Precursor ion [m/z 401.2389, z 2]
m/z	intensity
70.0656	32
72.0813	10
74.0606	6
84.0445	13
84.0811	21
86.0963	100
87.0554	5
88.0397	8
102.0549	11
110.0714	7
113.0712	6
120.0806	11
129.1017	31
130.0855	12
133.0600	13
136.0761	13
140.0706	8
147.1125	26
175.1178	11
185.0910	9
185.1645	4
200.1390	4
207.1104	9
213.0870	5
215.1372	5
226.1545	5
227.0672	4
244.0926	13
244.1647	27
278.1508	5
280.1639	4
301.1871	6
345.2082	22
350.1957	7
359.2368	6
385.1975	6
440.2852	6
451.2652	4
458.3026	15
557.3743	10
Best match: ETLITPK
Probability correct: 55%
Alternatives: ETLLTPK (confidence 40%)
These differ only by I and L, which have the same mass.
Ion assignments under the best match:
70.0656  imm. P
74.0606  imm. T
84.0445  imm. E-H2O
84.0811  imm. K-NH3
86.0963  imm. L/I
102.0549  a1
129.1017  y1-H2O
130.0855  y1-NH3
147.1125  y1
213.0870  b2-H2O
215.1372  TL internal
226.1545  y2-H2O
244.1647  y2
345.2082  y3
440.2852  y4-H2O
458.3026  y4

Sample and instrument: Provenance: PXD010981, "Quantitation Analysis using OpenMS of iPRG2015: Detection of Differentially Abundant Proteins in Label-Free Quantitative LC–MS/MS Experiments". organism=Saccharomyces cerevisiae. Conditions of this sample: strain: S288c (ATCC 204508); material: tryptic digest of whole cells with spiked-in protein digests; spike-in mixture: sample 1. Digestion protease: trypsin. The mass spectrometer used was Q Exactive, with HCD as the fragmentation method.